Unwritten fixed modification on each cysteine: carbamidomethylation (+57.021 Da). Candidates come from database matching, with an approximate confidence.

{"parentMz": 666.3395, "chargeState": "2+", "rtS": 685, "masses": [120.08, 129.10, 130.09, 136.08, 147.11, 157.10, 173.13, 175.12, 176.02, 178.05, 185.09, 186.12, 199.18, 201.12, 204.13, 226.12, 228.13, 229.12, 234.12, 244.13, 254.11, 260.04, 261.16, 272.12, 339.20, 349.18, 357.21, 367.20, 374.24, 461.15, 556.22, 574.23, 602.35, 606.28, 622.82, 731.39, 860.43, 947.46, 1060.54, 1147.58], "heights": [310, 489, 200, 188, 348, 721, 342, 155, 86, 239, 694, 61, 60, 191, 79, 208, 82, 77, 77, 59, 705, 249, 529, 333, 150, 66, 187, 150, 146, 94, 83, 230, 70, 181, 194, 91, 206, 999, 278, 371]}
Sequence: SPSISEEDLINK - 99%
PTMs: none; Elemental formula: C56H94N14O23; Backbone bonds with an ion: 10 of 11; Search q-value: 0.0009; Precursor neutral mass: 1330.664 Da; Specificity: one end was not made by the enzyme
Matched peaks: 129.10 [y1-H2O], 130.09 [y1-NH3], 147.11 [y1], 157.10 [a2], 173.13 [internal SI-CO], 185.09 [b2], 201.12 [internal SI], 228.13 [internal IN], 229.12 [internal DL], 244.13 [a3], 254.11 [b3-H2O], 261.16 [y2], 272.12 [b3], 357.21 [y3-NH3], 367.20 [b4-H2O], 374.24 [y3], 461.15 [internal SEED], 602.35 [y5], 622.82 [y11++], 731.39 [y6], 860.43 [y7], 947.46 [y8], 1060.54 [y9], 1147.58 [y10]

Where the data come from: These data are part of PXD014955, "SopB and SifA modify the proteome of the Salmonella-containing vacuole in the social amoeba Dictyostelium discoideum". Organisms in this study: Dictyostelium discoideum and Salmonella enterica subsp. enterica serovar Typhimurium str. 14028S. Sample details: fraction: gel slice 7. The proteins had been digested by trypsin. Setup: Q Exactive, HCD.